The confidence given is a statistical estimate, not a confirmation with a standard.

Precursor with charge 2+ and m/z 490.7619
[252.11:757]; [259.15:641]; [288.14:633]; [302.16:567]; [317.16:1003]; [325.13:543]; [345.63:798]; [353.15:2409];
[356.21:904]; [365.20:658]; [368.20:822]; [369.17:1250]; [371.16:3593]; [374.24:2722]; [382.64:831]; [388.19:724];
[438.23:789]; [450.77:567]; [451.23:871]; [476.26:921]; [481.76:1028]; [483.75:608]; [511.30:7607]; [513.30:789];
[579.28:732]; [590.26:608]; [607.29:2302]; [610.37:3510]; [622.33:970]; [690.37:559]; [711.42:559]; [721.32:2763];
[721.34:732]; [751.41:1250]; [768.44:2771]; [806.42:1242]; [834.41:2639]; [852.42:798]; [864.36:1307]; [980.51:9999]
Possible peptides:
1) (pyro)-QTGTVHNLK (99%)
Elemental formula: C42H69N13O14 | Monoisotopic mass: 979.5087 Da | Matched intensity: 71% | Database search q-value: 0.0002 | Protein: T9SS type A sorting domain-containing protein (Fjoh_3108, A5FF99) | Observed mass: 979.509 Da | Order not shown by the fragments: Q1-T2
Peak assignments:
b4-H2O	353.15
y6++	356.21
b4	371.16
y3	374.24
parent-H2O++	481.76
y4	511.30
b6-NH3	590.26
b6	607.29
y5	610.37
y6	711.42
b7	721.32
y7-NH3	751.41
y7	768.44
a8	806.42
b8	834.41
parent	980.51

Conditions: The sample was obtained from Flavobacterium johnsoniae. Sample conditions: medium: CYE medium. Digest: trypsin. Spectrometer: timsTOF Pro.